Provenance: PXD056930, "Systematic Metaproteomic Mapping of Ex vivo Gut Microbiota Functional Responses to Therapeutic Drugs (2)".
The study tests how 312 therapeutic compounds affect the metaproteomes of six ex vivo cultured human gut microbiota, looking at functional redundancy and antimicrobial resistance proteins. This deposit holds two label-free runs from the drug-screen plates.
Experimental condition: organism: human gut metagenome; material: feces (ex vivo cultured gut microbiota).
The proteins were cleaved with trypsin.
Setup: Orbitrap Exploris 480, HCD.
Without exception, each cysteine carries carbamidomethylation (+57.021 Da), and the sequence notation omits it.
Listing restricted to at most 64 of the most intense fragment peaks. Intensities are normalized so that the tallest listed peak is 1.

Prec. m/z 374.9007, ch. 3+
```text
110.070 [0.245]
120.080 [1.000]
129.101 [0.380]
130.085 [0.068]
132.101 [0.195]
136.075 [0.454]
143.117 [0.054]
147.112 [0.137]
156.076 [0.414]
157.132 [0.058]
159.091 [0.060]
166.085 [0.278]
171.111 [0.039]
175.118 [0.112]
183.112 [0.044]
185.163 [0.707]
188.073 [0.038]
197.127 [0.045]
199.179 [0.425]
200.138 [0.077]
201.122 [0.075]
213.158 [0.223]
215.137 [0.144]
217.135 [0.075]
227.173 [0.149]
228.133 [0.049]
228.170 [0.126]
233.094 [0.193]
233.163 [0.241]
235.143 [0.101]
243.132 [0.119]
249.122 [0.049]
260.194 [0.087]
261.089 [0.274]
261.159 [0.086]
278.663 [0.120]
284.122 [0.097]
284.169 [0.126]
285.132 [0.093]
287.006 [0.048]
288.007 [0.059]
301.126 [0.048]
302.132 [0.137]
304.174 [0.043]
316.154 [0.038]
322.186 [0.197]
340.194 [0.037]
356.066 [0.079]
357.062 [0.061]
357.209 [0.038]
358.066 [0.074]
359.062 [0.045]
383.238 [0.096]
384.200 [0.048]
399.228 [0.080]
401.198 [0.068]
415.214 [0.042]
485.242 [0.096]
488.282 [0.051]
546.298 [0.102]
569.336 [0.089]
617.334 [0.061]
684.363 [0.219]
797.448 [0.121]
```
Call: LVLLDSVVKH
Estimated confidence: 99%
Runners-up: none found
PTMs: none
Chemical formula: C52H91N13O14
Precursor mass error: -0.5 ppm
Intensity explained: 29%
Backbone bonds with an ion: 7 of 9
Measured neutral mass: 1121.680 Da
Order not fixed by the main ion series: L1-V2, S6-V7
Assigned peaks: 156.076: y_1 | 284.169: y_2 | 383.238: y_3 | 569.336: y_5 | 684.363: y_6 | 797.448: y_7 | 399.228: y_7 2+ | 213.158: b_2 | 185.163: a_2 | 284.122: DSV-H2O internal | 302.132: DSV internal | 401.198: DSVV internal | 415.214: LDSV internal | 110.070: imm. H